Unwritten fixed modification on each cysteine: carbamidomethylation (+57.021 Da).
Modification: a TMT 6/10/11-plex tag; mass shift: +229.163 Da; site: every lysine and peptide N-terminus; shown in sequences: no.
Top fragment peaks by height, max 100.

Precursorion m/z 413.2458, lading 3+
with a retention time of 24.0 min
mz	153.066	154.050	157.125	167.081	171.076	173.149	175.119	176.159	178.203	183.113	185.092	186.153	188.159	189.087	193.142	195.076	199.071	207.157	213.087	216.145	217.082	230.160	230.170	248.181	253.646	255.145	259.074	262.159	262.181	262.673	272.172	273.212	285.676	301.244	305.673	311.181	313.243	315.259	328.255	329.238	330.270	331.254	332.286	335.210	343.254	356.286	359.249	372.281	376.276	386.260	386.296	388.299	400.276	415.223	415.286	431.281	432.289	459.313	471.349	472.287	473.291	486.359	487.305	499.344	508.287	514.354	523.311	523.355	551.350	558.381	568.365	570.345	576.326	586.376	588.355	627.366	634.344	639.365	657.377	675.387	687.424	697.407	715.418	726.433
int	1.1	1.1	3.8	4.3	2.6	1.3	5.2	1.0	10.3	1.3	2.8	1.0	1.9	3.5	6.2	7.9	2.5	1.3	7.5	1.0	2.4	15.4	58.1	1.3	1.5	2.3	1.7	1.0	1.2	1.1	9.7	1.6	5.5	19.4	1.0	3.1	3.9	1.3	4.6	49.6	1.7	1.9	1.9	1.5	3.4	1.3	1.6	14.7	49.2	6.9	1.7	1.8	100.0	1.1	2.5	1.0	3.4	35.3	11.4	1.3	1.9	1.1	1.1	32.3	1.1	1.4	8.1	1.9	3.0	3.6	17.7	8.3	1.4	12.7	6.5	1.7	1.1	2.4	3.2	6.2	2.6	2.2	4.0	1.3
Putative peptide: VAVSEM[Oxidation]K (confidence 0.98)
PTMs: oxidation on M6
Theoretical neutral mass: 1236.7154 Da
Backbone bonds with an ion: 6 of 6
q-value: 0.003
Residues the ladder does not order: none
Peak labels:
376.276  y1
523.311  y2
262.159  y2²⁺
329.238  b1
400.276  b2
499.344  b3
586.376  b4
715.418  b5
359.249  y1-NH3
459.313  y2-CH4SO
230.160  y2-CH4SO²⁺
253.646  y2-NH3²⁺
588.355  y3-CH4SO
634.344  y3-H2O
675.387  y4-CH4SO
568.365  b4-H2O
697.407  b5-H2O
301.244  a1
372.281  a2
471.349  a3
558.381  a4
687.424  a5
189.087  int. SE-CO
199.071  int. SE-H2O
217.082  int. SE
230.170  tag ion

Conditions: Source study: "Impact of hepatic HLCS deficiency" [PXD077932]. organism=Mus musculus. Experimental condition: run type: fraction series; material: liver; genotype: Hlcs floxed; time: 24 h fasted; tmt mix: eGFP-injected control and iCre-injected Hlcs liver knockout; fraction: 2. Digestion: trypsin. The measurements used Orbitrap Fusion Lumos as the mass spectrometer and HCD for fragmentation.